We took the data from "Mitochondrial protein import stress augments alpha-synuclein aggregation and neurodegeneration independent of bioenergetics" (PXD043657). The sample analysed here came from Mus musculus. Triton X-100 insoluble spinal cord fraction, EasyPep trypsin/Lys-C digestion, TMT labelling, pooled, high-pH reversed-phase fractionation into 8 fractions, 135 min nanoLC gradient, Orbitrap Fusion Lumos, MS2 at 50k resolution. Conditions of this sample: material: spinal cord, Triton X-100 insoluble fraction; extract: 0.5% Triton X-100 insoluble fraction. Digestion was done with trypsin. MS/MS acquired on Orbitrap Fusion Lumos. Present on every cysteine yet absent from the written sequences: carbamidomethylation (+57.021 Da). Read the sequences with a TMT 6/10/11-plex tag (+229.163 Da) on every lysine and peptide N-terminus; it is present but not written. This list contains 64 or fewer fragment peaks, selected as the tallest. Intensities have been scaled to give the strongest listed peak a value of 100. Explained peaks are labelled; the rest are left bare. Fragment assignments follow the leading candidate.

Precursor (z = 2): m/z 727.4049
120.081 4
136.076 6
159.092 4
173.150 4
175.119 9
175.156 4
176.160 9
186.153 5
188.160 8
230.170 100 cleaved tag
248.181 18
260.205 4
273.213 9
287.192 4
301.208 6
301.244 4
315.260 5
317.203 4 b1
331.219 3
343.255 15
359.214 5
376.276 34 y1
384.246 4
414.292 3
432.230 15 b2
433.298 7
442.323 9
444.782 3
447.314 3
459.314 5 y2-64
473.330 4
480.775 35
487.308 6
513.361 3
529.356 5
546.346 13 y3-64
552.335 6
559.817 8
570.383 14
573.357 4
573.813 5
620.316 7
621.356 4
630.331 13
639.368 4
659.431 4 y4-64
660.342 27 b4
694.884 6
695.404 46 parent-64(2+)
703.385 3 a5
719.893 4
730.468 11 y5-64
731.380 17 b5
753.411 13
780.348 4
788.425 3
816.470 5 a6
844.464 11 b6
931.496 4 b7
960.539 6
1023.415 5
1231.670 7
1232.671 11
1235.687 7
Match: SDLDAISM[Oxidation]K - confident, 99%
PTMs: oxidation on M8 | Chemical formula: C56[13C]8H110N12[15N]2O21S | Monoisotopic mass: 1452.7900 Da | Explained intensity: 47% | Bond coverage: 7 of 8 | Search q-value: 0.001 | Protein: Microtubule-actin cross-linking factor 1, isoforms 1/2/3/4 (Macf1, Q9QXZ0) | Taxon: Mus musculus | Order not shown by the fragments: L3-D4